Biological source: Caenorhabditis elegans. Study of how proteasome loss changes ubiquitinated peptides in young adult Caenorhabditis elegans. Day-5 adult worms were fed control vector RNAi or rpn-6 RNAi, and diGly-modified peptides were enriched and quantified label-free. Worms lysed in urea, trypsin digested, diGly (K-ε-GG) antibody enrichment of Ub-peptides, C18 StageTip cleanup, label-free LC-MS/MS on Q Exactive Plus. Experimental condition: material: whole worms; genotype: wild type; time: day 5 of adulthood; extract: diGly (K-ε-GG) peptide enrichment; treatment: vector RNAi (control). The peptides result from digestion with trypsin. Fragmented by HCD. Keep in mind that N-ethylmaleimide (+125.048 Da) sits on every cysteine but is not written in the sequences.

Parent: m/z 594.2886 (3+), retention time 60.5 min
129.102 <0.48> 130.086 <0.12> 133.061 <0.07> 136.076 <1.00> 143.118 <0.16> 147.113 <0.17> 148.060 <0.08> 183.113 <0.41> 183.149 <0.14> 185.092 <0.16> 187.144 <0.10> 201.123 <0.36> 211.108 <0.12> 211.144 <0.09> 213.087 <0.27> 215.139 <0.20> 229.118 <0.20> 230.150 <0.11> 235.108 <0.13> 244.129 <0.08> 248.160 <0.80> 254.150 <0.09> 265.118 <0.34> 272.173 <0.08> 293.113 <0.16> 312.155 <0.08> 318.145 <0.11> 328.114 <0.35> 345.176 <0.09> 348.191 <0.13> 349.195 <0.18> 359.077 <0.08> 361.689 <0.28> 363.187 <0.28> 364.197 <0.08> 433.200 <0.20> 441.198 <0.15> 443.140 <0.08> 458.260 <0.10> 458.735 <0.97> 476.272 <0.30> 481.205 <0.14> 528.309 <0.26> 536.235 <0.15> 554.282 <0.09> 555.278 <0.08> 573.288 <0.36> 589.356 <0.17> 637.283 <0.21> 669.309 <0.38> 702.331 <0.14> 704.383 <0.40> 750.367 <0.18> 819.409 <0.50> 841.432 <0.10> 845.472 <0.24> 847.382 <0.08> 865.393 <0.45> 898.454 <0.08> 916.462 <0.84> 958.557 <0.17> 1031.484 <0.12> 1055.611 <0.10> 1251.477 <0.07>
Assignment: YEKDTLDPDDLLDTK [very strong]
Modifications: none | Mass error: +1.4 ppm | Matched intensity: 74% | Cleavages seen: 13 of 14 | Protein's organism: Caenorhabditis elegans
Peak identities:
129.102 <0.48>[y1-18] 130.086 <0.12>[y1-17] 133.061 <0.07>[unassigned] 136.076 <1.00>[imm(Y)] 143.118 <0.16>[unassigned] 147.113 <0.17>[y1] 148.060 <0.08>[unassigned] 183.113 <0.41>[unassigned] 183.149 <0.14>[unassigned] 185.092 <0.16>[int DP-28] 187.144 <0.10>[int TL-28] 201.123 <0.36>[int LD-28] 211.108 <0.12>[b3^2] 211.144 <0.09>[unassigned] 213.087 <0.27>[int DP] 215.139 <0.20>[int TL] 229.118 <0.20>[int LD] 230.150 <0.11>[y2-18] 235.108 <0.13>[unassigned] 244.129 <0.08>[int KD] 248.160 <0.80>[y2] 254.150 <0.09>[unassigned] 265.118 <0.34>[a2] 272.173 <0.08>[unassigned] 293.113 <0.16>[b2] 312.155 <0.08>[unassigned] 318.145 <0.11>[unassigned] 328.114 <0.35>[int DPD] 345.176 <0.09>[y3-18] 348.191 <0.13>[unassigned] 349.195 <0.18>[unassigned] 359.077 <0.08>[unassigned] 361.689 <0.28>[unassigned] 363.187 <0.28>[y3] 364.197 <0.08>[unassigned] 433.200 <0.20>[b7^2] 441.198 <0.15>[int LDPD] 443.140 <0.08>[int DPDD] 458.260 <0.10>[y4-18] 458.735 <0.97>[y8^2] 476.272 <0.30>[y4] 481.205 <0.14>[unassigned] 528.309 <0.26>[unassigned] 536.235 <0.15>[b4] 554.282 <0.09>[int PDDLL] 555.278 <0.08>[unassigned] 573.288 <0.36>[unassigned] 589.356 <0.17>[y5] 637.283 <0.21>[b5] 669.309 <0.38>[int PDDLLD] 702.331 <0.14>[unassigned] 704.383 <0.40>[y6] 750.367 <0.18>[b6] 819.409 <0.50>[y7] 841.432 <0.10>[unassigned] 845.472 <0.24>[unassigned] 847.382 <0.08>[b7-18] 865.393 <0.45>[b7] 898.454 <0.08>[y8-18] 916.462 <0.84>[y8] 958.557 <0.17>[unassigned] 1031.484 <0.12>[y9] 1055.611 <0.10>[unassigned] 1251.477 <0.07>[unassigned]